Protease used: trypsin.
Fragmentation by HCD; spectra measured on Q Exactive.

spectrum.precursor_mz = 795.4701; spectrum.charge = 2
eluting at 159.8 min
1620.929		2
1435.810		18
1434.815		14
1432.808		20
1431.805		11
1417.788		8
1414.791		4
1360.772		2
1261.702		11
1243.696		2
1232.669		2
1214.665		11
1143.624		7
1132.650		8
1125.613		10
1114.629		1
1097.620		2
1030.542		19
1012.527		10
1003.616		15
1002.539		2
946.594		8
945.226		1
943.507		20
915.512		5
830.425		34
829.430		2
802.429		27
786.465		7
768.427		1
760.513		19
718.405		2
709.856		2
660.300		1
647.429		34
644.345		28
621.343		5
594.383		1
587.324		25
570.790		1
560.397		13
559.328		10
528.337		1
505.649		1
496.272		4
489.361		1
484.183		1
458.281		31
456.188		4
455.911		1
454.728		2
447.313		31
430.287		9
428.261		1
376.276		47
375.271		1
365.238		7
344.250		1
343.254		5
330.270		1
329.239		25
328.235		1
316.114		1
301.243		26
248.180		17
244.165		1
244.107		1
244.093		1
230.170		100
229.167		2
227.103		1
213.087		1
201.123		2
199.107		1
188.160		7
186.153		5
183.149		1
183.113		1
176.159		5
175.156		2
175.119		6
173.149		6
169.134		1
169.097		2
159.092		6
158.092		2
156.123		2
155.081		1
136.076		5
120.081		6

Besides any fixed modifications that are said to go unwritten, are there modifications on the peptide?
Yes, as follows: a TMT 6/10/11-plex tag on the N-terminus and a TMT 6/10/11-plex tag on K10.

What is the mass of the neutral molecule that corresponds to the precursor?
Applying (m/z − 1.00728) × 2 yields 1588.926 Da.

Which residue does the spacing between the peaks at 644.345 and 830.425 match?
The gap comes to 186.080. The residue that fits is tryptophan (W), residue mass 186.079.

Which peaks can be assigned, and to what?
- y1, 376.276
- y2, 447.313
- y3, 560.397
- y4, 647.429
- y5, 760.513
- y6, 946.594
- y7, 1003.616
- y8, 1132.650
- y9, 1261.702
- b1, 329.239
- b2, 458.281
- b3, 587.324
- b4, 644.345
- b5, 830.425
- b6, 943.507
- b7, 1030.542
- b8, 1143.624
- b9, 1214.665
- y9-H2O, 1243.696
- b7-H2O, 1012.527
- b8-H2O, 1125.613
- a1, 301.243
- a2, 430.287
- a3, 559.328
- a5, 802.429
- a6, 915.512
- a7, 1002.539
- parent-H2O^2+, 786.465
- int. LS-H2O, 183.113
- int. LS, 201.123
- int. GW, 244.107
- int. EEG, 316.114
- imm(W), 159.092
- cleaved tag, 230.170

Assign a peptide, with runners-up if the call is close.
(tmt)-VEEGWLSLAK(tmt) (confidence 0.99)

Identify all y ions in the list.
y1, y2, y3, y4, y5, y6, y7, y8 and y9.

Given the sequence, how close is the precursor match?
Calculated m/z: 795.4688; error: +1.6 ppm.